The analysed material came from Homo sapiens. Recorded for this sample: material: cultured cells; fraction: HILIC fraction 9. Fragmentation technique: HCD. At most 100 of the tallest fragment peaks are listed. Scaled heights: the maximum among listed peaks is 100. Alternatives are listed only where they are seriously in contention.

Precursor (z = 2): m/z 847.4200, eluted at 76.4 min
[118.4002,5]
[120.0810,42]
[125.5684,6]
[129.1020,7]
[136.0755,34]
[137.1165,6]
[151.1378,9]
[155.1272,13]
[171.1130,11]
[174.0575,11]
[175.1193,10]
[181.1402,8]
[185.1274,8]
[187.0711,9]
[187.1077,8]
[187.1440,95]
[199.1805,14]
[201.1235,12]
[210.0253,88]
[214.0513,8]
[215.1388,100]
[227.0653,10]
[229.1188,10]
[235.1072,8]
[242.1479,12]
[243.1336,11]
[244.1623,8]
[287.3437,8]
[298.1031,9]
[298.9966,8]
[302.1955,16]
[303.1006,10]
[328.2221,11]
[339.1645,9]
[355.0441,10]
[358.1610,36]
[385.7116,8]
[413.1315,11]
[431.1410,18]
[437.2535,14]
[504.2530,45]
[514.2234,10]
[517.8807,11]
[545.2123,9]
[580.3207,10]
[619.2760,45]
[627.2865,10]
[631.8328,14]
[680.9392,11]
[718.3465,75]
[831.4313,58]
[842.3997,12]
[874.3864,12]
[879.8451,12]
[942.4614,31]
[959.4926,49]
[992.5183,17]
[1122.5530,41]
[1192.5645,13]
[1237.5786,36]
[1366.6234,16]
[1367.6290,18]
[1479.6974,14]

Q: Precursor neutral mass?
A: Applying (m/z − 1.00728) × 2 yields 1692.825 Da.

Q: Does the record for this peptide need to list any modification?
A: No reportable modification.

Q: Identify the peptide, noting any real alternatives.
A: TLLEDYQIVDNSQR
How sure: 99%

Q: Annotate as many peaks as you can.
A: b(2) = 215.1388, a(2) = 187.1440, y(6) = 718.3465, y(7) = 831.4313, y(8) = 959.4926, y(4) = 504.2530, y(5) = 619.2760, y(9) = 1122.5530, internal LED = 358.1610, y(10) = 1237.5786, immonium Y = 136.0755, y(8)-NH3 = 942.4614, y(11) isotope = 1367.6290, y(11) = 1366.6234, y(12) = 1479.6974, internal QI = 242.1479, internal LE = 243.1336, b(3) = 328.2221, y(1) = 175.1193

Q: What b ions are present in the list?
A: b2 and b3.